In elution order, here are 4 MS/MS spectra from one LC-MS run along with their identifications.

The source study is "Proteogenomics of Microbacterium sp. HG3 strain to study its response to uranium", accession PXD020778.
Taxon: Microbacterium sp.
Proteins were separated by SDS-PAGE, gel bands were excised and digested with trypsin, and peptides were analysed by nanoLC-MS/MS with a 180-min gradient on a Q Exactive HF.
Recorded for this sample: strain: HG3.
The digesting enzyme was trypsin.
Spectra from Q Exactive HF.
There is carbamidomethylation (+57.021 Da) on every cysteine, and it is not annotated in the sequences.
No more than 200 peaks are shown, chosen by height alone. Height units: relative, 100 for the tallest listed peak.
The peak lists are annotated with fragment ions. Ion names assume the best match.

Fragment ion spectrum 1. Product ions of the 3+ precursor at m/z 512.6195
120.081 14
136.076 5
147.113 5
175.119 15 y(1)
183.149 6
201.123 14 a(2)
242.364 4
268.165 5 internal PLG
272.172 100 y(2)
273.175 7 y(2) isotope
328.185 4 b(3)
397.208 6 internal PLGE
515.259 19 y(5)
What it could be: {"EVVLPLGEAIGADPR": "90%"}
Mass error: +0.8 ppm

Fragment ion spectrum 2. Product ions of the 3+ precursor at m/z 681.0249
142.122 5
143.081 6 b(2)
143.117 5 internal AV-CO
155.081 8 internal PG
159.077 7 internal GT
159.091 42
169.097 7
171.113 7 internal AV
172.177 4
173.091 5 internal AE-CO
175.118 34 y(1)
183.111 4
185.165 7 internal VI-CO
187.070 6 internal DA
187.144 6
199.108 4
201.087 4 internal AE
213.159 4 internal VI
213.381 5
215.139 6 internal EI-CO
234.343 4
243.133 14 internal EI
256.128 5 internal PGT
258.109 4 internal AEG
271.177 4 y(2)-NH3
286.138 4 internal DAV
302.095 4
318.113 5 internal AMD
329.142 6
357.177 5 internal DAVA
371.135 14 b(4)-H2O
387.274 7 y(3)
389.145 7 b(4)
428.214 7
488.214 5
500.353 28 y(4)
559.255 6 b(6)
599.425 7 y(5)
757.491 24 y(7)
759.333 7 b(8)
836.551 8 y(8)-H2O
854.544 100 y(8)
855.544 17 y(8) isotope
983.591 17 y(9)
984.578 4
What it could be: {"AAMDAVAEGEIEPGTVIVIR": "98%"}
Mass error: -1.6 ppm

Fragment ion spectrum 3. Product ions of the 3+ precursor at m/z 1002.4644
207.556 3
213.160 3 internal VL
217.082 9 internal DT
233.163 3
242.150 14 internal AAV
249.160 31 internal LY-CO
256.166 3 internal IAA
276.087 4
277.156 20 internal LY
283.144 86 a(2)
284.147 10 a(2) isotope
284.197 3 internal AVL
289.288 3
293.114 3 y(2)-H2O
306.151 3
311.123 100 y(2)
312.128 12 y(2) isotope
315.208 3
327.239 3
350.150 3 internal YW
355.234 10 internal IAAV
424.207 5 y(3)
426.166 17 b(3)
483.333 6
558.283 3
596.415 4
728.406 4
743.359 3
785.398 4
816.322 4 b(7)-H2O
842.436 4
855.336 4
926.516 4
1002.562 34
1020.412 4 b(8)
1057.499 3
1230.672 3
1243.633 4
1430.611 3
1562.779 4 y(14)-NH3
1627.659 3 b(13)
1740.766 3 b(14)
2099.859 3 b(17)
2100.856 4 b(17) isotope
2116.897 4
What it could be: {"FYDTGSYWYDKSNIDDEKIAAVLYE": "90%"}
Mass error: +2.0 ppm

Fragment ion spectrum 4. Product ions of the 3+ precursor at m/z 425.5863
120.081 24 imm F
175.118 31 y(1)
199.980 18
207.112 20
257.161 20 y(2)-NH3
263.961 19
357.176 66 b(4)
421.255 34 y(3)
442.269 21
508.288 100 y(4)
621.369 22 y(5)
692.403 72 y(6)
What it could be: {"IGADLIALSFVR": "99%"}
Mass error: -1.8 ppm